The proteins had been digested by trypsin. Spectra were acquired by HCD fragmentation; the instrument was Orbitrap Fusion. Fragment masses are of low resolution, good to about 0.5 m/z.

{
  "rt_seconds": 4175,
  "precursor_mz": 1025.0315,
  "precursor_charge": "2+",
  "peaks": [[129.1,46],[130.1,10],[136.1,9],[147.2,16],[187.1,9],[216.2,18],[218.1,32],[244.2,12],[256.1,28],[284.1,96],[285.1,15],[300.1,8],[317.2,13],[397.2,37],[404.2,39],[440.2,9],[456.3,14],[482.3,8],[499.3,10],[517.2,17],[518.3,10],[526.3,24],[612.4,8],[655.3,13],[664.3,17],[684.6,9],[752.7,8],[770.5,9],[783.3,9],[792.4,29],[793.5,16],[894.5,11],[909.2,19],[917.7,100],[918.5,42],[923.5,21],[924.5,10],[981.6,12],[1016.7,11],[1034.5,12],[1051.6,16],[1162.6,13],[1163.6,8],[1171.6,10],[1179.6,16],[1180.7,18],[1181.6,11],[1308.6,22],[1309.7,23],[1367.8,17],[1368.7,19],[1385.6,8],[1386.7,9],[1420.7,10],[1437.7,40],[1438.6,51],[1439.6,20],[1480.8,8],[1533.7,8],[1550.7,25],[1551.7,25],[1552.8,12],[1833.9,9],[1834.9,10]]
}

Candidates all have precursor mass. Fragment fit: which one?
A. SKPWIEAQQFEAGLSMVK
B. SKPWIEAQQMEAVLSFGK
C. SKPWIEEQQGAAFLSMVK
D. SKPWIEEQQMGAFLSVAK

It is D, SKPWIEEQQMGAFLSVAK. Matched b and y fragment ions: 12 for A, 13 for B, 16 for C and 22 for D.

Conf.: 99%
Marked peaks:
917.7: y16++
129.1: y1-H2O+
1437.7: y13+
404.2: y4+
218.1: y2+
792.4: y8+
1551.7: y14+ isotope
1550.7: y14+
526.3: y10++
1308.6: y12+
923.5: y9+
216.2: b2+
517.2: y5+
664.3: y6+
793.5: y8+ isotope
1051.6: y10+
1179.6: y11+
147.2: y1+
317.2: y3+
655.3: y12++
1162.6: y11-NH3+
981.6: y17++
1034.5: y10-NH3+
924.5: y9+ isotope
499.3: b4+ or y5-H2O+
1420.7: y13-NH3+
1834.9: y16+ isotope
1833.9: y16+
482.3: b4-NH3+
300.1: y3-NH3+
1163.6: y11-NH3+ isotope
1385.6: b12+
612.4: b5+
1533.7: y14-NH3+